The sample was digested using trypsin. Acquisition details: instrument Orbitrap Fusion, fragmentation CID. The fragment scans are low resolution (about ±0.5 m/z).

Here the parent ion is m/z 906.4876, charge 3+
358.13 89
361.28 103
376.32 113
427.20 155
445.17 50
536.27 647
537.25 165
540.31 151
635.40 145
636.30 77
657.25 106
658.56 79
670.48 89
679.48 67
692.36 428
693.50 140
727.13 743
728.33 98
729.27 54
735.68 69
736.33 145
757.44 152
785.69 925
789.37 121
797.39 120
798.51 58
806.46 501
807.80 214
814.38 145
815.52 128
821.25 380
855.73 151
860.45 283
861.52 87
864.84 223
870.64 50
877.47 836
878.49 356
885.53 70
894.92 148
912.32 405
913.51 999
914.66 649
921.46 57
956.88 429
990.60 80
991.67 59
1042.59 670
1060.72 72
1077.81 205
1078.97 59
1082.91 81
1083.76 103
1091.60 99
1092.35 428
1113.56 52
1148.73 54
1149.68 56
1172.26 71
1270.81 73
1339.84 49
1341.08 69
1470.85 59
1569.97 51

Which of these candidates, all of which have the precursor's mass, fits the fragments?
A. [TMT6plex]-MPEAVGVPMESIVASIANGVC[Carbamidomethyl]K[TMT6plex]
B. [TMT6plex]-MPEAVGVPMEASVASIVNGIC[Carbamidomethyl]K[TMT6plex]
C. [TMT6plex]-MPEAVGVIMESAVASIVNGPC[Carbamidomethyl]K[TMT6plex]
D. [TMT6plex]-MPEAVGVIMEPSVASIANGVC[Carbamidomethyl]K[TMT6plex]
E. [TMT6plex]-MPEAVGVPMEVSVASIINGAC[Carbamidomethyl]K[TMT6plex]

It's A: [TMT6plex]-MPEAVGVPMESIVASIANGVC[Carbamidomethyl]K[TMT6plex]. Matching b and y ions: 18 for A, 9 for B, 7 for C, 16 for D and 10 for E.

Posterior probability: 99%
Explained peaks: {"361.28": "b1", "376.32": "y1", "536.27": "y2", "537.25": "y2 isotope", "635.40": "y3", "636.30": "y3 isotope", "670.48": "b11-18^2", "679.48": "b11^2", "692.36": "y4", "693.50": "y4 isotope", "727.13": "b12-18^2", "736.33": "b12^2", "757.44": "b5", "785.69": "b13^2", "789.37": "y13^2 or y5-17", "797.39": "b6-17", "798.51": "b6-17 isotope", "806.46": "y5", "814.38": "b6", "821.25": "b14^2", "855.73": "b15-18^2", "860.45": "y6-17", "861.52": "y6-17 isotope", "864.84": "b15^2", "877.47": "y6", "878.49": "y6 isotope", "885.53": "a7", "912.32": "b16-18^2", "913.51": "b7", "914.66": "b7 isotope", "921.46": "b16^2", "956.88": "b17^2", "990.60": "y7", "991.67": "y7 isotope", "1091.60": "b20^2", "1113.56": "a9", "1148.73": "y9", "1270.81": "b10", "1470.85": "b12", "1569.97": "b13"}